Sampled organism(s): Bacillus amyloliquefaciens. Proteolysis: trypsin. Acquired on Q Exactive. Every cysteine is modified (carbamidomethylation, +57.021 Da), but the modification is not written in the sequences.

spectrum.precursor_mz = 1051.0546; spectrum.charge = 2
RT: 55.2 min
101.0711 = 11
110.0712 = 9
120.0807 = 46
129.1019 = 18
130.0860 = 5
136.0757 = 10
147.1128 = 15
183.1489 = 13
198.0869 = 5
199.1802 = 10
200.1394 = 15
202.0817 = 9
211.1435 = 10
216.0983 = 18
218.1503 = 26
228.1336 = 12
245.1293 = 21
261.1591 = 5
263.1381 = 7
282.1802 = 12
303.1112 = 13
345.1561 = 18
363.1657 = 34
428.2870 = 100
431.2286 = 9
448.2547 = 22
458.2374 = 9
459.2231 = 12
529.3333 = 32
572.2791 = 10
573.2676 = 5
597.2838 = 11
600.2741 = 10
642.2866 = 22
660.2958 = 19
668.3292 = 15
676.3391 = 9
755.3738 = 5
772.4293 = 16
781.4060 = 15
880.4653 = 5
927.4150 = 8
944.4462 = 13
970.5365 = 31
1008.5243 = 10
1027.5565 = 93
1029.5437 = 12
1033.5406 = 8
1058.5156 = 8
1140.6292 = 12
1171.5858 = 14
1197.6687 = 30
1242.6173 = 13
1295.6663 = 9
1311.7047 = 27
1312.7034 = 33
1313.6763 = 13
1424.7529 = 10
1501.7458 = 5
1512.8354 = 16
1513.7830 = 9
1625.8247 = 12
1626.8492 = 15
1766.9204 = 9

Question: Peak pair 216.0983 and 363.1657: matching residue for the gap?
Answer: A difference of 147.0674 is observed; it matches phenylalanine (F), residue mass 147.0684.

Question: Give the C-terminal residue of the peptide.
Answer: K = lysine.

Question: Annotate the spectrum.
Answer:
147.1128,y1+ +K
218.1503,y2+ +A
428.2870,y4+ +PI
529.3333,y5+ +T
772.4293,y7+ +GW
970.5365,y9+ +PT
1027.5565,y10+ +G
1140.6292,y11+ +I
1197.6687,y12+ +G
1311.7047,y13+ +N
216.0983,b2+ +QS
363.1657,b3+ +F
129.1019,y1-H2O+
130.0860,y1-NH3+
200.1394,y2-H2O+
198.0869,b2-H2O+
345.1561,b3-H2O+
458.2374,b4-H2O+
459.2231,b4-NH3+
572.2791,b5-H2O+
573.2676,b5-NH3+
660.2958,b6-NH3+
944.4462,b9-NH3+
101.0711,a1+
183.1489,int(PI-CO)
202.0817,int(NS)
211.1435,int(PI)
228.1336,int(LN)
261.1591,int(FL)
282.1802,int(PIA)
120.0807,imm(F)
1312.7034,y13+ M+1

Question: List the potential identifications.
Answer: {"QSFLNSLNGIGPTGWTPIAK": "very high"}